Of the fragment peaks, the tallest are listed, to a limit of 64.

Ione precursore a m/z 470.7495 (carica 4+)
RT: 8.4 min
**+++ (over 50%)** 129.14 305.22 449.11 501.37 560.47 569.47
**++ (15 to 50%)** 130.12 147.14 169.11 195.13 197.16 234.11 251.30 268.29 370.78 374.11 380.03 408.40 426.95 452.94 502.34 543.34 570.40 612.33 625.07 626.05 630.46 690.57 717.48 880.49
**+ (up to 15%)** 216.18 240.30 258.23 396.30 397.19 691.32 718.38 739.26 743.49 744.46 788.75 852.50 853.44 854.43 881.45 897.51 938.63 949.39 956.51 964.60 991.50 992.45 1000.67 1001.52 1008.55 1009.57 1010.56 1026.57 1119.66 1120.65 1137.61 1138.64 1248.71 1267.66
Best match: LEQNLSGEEHLQELLK
Estimated confidence: 0.99
PTMs: none | Bonds covered: 4 of 15 | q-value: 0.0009 | Taxon: Homo sapiens | Neutral mass: 1878.969 Da | Residues whose order the peaks leave open: L1-E9, Q12-L15
Peak assignments:
m/z 129.14: y1-H2O+
m/z 147.14: y1+
m/z 560.47: b10-H2O++
m/z 569.47: b10++
m/z 626.05: b11++
m/z 630.46: y5+
m/z 743.49: y6+
m/z 854.43: b8-NH3+
m/z 880.49: y7+
m/z 881.45: y7+ iso1
m/z 991.50: y8-H2O+
m/z 992.45: y8-H2O+ iso1
m/z 1137.61: b10+

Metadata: The sample analysed here came from Homo sapiens. Experimental condition: strain: HEK293T; material: cells; extract: GFP-Trap immunoprecipitate, on-bead tryptic digest. Proteolytic enzyme: trypsin. The measurements used Orbitrap Fusion as the mass spectrometer and HCD for fragmentation. Fragment m/z values are accurate only to about 0.5.